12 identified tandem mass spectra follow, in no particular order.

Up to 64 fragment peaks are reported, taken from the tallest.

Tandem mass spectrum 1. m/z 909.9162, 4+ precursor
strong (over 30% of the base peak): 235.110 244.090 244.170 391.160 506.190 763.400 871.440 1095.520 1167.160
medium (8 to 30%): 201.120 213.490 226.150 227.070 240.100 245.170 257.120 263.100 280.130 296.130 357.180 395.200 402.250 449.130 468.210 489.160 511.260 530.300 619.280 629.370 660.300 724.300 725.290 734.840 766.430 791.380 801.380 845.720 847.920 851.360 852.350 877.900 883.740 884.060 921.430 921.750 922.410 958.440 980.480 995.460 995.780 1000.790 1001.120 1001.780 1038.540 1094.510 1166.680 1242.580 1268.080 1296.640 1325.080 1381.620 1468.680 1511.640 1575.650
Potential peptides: {"DFQDIQQLDSEENDHQLIGDEEQGSHVQNLR": "confident"}
Calculated mass: 3635.6360 Da; Residues whose order the peaks leave open: D1-F2, D9-D14, H15-Q16, G19-D20, Q23-S25, N29-R31
Annotated peaks:
* 235.110 = a2
* 263.100 = b2
* 391.160 = b3
* 402.250 = y3
* 489.160 = b4-NH3
* 506.190 = b4
* 511.260 = y9-NH3++
* 530.300 = y4
* 619.280 = b5
* 629.370 = y5
* 734.840 = y13++
* 766.430 = y6
* 791.380 = y14++
* 847.920 = y15++
* 883.740 = y23+++
* 921.430 = y24+++
* 980.480 = y17++
* 1038.540 = y9
* 1296.640 = y11
* 1325.080 = y23++
* 1381.620 = y24++
* 1468.680 = y13

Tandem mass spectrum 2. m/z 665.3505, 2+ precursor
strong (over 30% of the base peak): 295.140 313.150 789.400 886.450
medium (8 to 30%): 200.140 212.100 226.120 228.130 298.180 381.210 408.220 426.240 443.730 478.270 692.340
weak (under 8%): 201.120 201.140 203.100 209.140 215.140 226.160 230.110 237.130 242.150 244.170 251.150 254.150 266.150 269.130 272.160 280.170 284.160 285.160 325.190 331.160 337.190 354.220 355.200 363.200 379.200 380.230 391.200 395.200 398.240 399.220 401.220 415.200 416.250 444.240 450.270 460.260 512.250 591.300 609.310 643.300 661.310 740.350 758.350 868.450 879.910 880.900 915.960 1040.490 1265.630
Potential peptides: {"GATTLPPPSVMMK": "probable"}
Calculated mass: 1328.6832 Da; Residues whose order the peaks leave open: G1-T3, P8-K13
Annotated peaks:
* 203.100 = TT internal
* 212.100 = b3-H2O
* 230.110 = b3
* 266.150 = PSV-H2O internal
* 284.160 = PSV internal
* 313.150 = b4-H2O
* 331.160 = b4
* 381.210 = PPSV internal
* 395.200 = y7++
* 415.200 = PSVM internal
* 416.250 = a5
* 426.240 = b5-H2O
* 443.730 = y8++
* 444.240 = b5
* 512.250 = PPSVM internal
* 692.340 = y6
* 789.400 = y7
* 868.450 = y8-H2O
* 886.450 = y8

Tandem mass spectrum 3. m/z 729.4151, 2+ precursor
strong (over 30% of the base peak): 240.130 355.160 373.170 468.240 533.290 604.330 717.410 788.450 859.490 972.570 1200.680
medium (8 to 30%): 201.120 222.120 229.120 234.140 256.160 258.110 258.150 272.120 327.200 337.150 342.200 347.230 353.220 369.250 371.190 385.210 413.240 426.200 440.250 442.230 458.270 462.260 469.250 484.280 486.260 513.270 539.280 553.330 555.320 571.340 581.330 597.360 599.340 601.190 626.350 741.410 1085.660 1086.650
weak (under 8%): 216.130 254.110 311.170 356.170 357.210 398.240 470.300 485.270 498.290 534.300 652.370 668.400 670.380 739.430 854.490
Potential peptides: {"EKDILAAIAADLSK": "confident"}
Calculated mass: 1456.8137 Da; Residues whose order the peaks leave open: E1-K2, L12-K14
Annotated peaks:
* 216.130 = y2-H2O
* 229.120 = DI internal
* 240.130 = b2-H2O
* 258.110 = AAD internal
* 258.150 = b2
* 327.200 = AAIA internal
* 342.200 = DIL internal
* 347.230 = y3
* 355.160 = b3-H2O
* 369.250 = ILAA internal
* 371.190 = IAAD internal
* 373.170 = b3
* 413.240 = DILA internal
* 462.260 = y4
* 468.240 = b4-H2O
* 470.300 = KDIL internal
* 486.260 = b4
* 533.290 = y5
* 581.330 = b5-H2O
* 599.340 = b5
* 604.330 = y6
* 652.370 = b6-H2O
* 670.380 = b6
* 717.410 = y7
* 741.410 = b7
* 788.450 = y8
* 854.490 = b8
* 859.490 = y9
* 972.570 = y10
* 1085.660 = y11
* 1200.680 = y12

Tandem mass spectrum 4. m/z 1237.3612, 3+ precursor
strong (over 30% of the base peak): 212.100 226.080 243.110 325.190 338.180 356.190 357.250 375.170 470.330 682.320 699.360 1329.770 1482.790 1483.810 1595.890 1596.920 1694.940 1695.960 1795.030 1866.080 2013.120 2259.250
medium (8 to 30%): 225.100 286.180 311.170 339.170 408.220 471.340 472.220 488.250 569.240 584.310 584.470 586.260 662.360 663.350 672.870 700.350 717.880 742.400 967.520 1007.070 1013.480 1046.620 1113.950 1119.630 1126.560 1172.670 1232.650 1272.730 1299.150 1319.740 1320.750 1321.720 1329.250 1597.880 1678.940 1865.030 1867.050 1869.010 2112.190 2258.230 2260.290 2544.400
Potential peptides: {"QNLPNLM(ox)NLIATIFVFAVVIYFQGFRVDLPIK": "probable"}
Calculated mass: 3709.0470 Da; Residues whose order the peaks leave open: Q1-N2, P4-I13, F14-F16, A17-V18, Q23-D28, P30-K32
Annotated peaks:
* 225.100 = b2-H2O
* 226.080 = b2-NH3
* 243.110 = b2
* 338.180 = b3-H2O
* 339.170 = b3-NH3
* 356.190 = b3
* 357.250 = y3
* 375.170 = NLM(ox) internal
* 470.330 = y4
* 472.220 = PNLM(ox) internal
* 488.250 = LM(ox)NL internal
* 586.260 = PNLM(ox)N internal
* 662.360 = b6-H2O
* 663.350 = b6-NH3
* 1172.670 = y10
* 1319.740 = y11
* 1320.750 = y11 13C
* 1482.790 = y12
* 1595.890 = y13
* 1694.940 = y14
* 1865.030 = y16
* 2258.230 = y19
* 2259.250 = y19 13C

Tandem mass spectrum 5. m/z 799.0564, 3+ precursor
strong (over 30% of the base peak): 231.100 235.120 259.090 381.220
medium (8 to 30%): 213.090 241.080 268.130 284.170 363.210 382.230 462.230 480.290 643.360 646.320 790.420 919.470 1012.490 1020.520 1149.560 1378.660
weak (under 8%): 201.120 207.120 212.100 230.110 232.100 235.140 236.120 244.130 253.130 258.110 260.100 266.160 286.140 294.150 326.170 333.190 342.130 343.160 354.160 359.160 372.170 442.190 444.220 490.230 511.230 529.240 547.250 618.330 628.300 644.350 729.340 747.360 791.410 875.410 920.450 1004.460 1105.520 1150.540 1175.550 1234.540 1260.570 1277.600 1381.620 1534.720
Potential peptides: {"EELPSTGFGVTQETEFYVPHK": "confident"}
Calculated mass: 2394.1380 Da; Residues whose order the peaks leave open: P4-S5, T6-V10, H20-K21
Annotated peaks:
* 231.100 = a2
* 235.120 = PH internal
* 241.080 = b2-H2O
* 259.090 = b2
* 266.160 = y2-H2O
* 268.130 = PST-H2O internal
* 284.170 = y2
* 286.140 = PST internal
* 343.160 = PSTG internal
* 354.160 = b3-H2O
* 363.210 = y3-H2O
* 372.170 = b3
* 381.220 = y3
* 480.290 = y4
* 490.230 = PSTGF internal
* 547.250 = PSTGFG internal
* 643.360 = y5
* 790.420 = y6
* 919.470 = y7
* 920.450 = y16++
* 1012.490 = y18++
* 1020.520 = y8
* 1149.560 = y9
* 1260.570 = y10-NH3
* 1277.600 = y10
* 1378.660 = y11

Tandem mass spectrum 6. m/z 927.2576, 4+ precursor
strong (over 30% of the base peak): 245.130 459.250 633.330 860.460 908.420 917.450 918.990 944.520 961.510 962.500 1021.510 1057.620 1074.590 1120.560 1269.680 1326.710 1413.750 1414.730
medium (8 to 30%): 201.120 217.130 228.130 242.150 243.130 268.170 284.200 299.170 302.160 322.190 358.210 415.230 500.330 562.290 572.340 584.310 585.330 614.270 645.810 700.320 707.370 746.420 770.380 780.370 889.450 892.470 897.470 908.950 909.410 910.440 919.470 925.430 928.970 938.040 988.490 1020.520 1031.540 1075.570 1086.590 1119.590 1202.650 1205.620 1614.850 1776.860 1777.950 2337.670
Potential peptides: {"AHLNDLENIVPFLGIGLLYSLSGPDLSTALIHFR": "probable"}
Calculated mass: 3704.9930 Da; Residues whose order the peaks leave open: A1-L3, N4-I9, P11-L21, P24-D25, S27-L30, H32-R34
Annotated peaks:
* 322.190 = b3
* 459.250 = y3
* 572.340 = y4
* 707.370 = y13++
* 944.520 = y8
* 1020.520 = b9
* 1057.620 = y9
* 1119.590 = b10
* 1269.680 = y11
* 1326.710 = y12
* 1413.750 = y13

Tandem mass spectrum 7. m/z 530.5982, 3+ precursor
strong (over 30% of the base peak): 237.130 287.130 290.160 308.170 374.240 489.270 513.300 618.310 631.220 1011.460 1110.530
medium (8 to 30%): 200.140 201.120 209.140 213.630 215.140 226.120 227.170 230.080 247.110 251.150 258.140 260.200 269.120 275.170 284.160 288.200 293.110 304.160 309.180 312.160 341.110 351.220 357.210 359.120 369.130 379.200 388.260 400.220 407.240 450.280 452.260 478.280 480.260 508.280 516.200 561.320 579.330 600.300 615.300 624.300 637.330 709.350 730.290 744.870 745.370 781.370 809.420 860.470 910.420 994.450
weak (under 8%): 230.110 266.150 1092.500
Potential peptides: {"TAGLHVTEYEDNLK": "confident"}
Calculated mass: 1588.7733 Da; Residues whose order the peaks leave open: L13-K14
Annotated peaks:
* 230.110 = b3
* 260.200 = y2
* 308.170 = GLH internal
* 341.110 = EDN-H2O internal
* 357.210 = y3-NH3
* 359.120 = EDN internal
* 374.240 = y3
* 407.240 = GLHV internal
* 452.260 = a5
* 480.260 = b5
* 489.270 = y4
* 561.320 = b6-H2O
* 579.330 = b6
* 600.300 = y5-H2O
* 615.300 = y10-H2O++
* 618.310 = y5
* 624.300 = y10++
* 709.350 = y12++
* 744.870 = y13++
* 745.370 = y13++ 13C
* 781.370 = y6
* 809.420 = b8
* 910.420 = y7
* 994.450 = y8-NH3
* 1011.460 = y8
* 1092.500 = y9-H2O
* 1110.530 = y9

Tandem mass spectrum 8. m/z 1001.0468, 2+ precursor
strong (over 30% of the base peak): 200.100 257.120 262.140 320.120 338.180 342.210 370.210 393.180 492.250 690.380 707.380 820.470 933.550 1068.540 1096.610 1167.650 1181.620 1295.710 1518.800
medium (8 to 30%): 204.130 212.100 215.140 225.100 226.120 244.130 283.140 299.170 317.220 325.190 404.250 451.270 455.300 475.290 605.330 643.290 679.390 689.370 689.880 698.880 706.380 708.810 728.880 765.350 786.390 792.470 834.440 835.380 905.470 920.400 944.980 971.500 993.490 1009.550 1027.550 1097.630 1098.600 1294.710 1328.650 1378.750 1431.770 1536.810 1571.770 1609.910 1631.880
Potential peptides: {"AQGLISHIIYAQTLVMDK": "confident"}
Calculated mass: 2000.0765 Da; Residues whose order the peaks leave open: A1-Q2, D17-K18
Annotated peaks:
* 200.100 = b2
* 215.140 = TL internal
* 225.100 = SH internal
* 244.130 = y2-H2O
* 257.120 = b3
* 262.140 = y2
* 299.170 = QGL internal
* 338.180 = ISH internal
* 370.210 = b4
* 393.180 = y3
* 492.250 = y4
* 605.330 = y5
* 679.390 = a7
* 689.370 = b7-H2O
* 689.880 = b13-H2O++
* 690.380 = b13-NH3++
* 698.880 = b13++
* 706.380 = y6
* 707.380 = b7
* 792.470 = a8
* 820.470 = b8
* 834.440 = y7
* 905.470 = y8
* 933.550 = b9
* 1068.540 = y9
* 1096.610 = b10
* 1167.650 = b11
* 1181.620 = y10
* 1294.710 = y11
* 1295.710 = b12
* 1378.750 = b13-H2O
* 1431.770 = y12
* 1518.800 = y13
* 1631.880 = y14

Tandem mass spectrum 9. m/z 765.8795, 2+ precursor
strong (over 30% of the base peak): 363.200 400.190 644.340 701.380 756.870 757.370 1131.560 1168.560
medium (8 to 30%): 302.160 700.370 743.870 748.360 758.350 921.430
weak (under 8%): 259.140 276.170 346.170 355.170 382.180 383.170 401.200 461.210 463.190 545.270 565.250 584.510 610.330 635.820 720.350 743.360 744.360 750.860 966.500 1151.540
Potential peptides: {"QDRPLPSTASDSTR": "probable"}
Calculated mass: 1529.7434 Da; Residues whose order the peaks leave open: Q1-D2, P4-L5, P6-A9, S10-D11, T13-R14
Annotated peaks:
* 259.140 = y2-NH3
* 276.170 = y2
* 346.170 = y3-NH3
* 363.200 = y3
* 382.180 = b3-H2O
* 383.170 = b3-NH3
* 400.190 = b3
* 461.210 = y9++
* 565.250 = y5
* 610.330 = b5
* 635.820 = y12-NH3++
* 644.340 = y12++
* 756.870 = parent-H2O++
* 757.370 = parent-NH3++
* 921.430 = y9
* 966.500 = b9
* 1131.560 = y11
* 1151.540 = b11-NH3
* 1168.560 = b11

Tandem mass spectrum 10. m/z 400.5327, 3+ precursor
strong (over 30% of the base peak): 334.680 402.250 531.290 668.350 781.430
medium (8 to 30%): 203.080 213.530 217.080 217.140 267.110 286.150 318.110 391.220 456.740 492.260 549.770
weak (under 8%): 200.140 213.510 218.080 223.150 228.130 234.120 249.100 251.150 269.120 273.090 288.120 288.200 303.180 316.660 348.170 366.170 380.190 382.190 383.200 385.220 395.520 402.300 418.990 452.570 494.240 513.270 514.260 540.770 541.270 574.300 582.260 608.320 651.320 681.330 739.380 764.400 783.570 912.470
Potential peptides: {"ESAMLGAHLDR": "probable"}
Calculated mass: 1198.5765 Da; Residues whose order the peaks leave open: E1-S2, G6-R11
Annotated peaks:
* 217.080 = b2
* 251.150 = HL internal
* 288.120 = b3
* 334.680 = y6++
* 385.220 = y3-H2O
* 391.220 = y7++
* 456.740 = y8++
* 492.260 = y9++
* 651.320 = y6-NH3
* 668.350 = y6
* 764.400 = y7-NH3
* 781.430 = y7
* 912.470 = y8

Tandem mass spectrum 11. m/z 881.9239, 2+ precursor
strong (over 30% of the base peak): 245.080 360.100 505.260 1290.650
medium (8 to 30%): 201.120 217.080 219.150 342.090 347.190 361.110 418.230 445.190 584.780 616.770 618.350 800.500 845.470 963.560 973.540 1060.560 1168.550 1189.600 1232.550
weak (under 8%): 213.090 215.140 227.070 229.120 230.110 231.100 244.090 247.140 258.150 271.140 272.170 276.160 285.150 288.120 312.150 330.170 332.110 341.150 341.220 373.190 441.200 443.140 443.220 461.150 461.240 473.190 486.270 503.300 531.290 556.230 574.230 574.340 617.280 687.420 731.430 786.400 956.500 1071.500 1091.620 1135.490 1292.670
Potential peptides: {"DEDITESQNILSAAEK": "confident"}
Calculated mass: 1761.8269 Da; Residues whose order the peaks leave open: D1-E2, E15-K16
Annotated peaks:
* 215.140 = IT internal
* 217.080 = a2
* 227.070 = b2-H2O
* 229.120 = DI internal
* 245.080 = b2
* 258.150 = y2-H2O
* 276.160 = y2
* 330.170 = y3-NH3
* 332.110 = a3
* 341.220 = NIL internal
* 342.090 = b3-H2O
* 347.190 = y3
* 360.100 = b3
* 418.230 = y4
* 443.220 = SQNI internal
* 445.190 = a4
* 473.190 = b4
* 505.260 = y5
* 556.230 = b5-H2O
* 574.230 = b5
* 618.350 = y6
* 731.430 = y7
* 845.470 = y8
* 956.500 = y9-NH3
* 973.540 = y9
* 1060.560 = y10
* 1189.600 = y11
* 1290.650 = y12

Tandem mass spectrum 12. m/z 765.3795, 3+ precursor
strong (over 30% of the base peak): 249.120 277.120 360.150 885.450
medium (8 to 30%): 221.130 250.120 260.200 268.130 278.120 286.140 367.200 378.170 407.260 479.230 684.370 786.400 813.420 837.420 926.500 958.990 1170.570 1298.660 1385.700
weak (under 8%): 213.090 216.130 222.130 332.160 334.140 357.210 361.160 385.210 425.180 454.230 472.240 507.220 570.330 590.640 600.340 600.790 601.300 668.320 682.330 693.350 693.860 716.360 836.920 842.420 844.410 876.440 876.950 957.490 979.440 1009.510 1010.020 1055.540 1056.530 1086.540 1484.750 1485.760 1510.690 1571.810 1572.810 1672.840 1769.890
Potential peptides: {"FETFPTSVSKDELENYFIK": "confident"}
Calculated mass: 2293.1154 Da; Residues whose order the peaks leave open: I18-K19
Annotated peaks:
* 249.120 = a2
* 260.200 = y2
* 268.130 = PTS-H2O internal
* 277.120 = b2
* 286.140 = PTS internal
* 360.150 = b3-H2O
* 378.170 = b3
* 385.210 = PTSV internal
* 407.260 = y3
* 425.180 = NYF internal
* 472.240 = PTSVS internal
* 507.220 = b4-H2O
* 570.330 = y4
* 684.370 = y5
* 693.350 = y11++
* 716.360 = y18+++
* 786.400 = y13++
* 813.420 = y6
* 836.920 = y14++
* 837.420 = y14++ 13C
* 876.440 = y15-H2O++
* 876.950 = y15-NH3++
* 885.450 = y15++
* 926.500 = y7
* 958.990 = y16++
* 1009.510 = y17++
* 1010.020 = y17++ 13C
* 1055.540 = y8
* 1170.570 = y9
* 1298.660 = y10
* 1385.700 = y11
* 1484.750 = y12
* 1485.760 = y12 13C
* 1571.810 = y13
* 1572.810 = y13 13C
* 1672.840 = y14
* 1769.890 = y15

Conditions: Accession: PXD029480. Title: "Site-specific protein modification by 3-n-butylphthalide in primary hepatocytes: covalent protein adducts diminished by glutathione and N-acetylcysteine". organism=Rattus norvegicus. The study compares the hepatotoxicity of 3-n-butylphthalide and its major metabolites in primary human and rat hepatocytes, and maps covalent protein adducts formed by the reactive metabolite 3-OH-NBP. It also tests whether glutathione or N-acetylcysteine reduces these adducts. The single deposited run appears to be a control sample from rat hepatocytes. Primary rat hepatocyte proteins digested and analysed by LC-MS/MS on a Q Exactive HF-X to identify 3-OH-NBP-modified Cys, Lys and Ser sites. The peptides come from proteins digested with trypsin. Spectrometer: Q Exactive HF-X.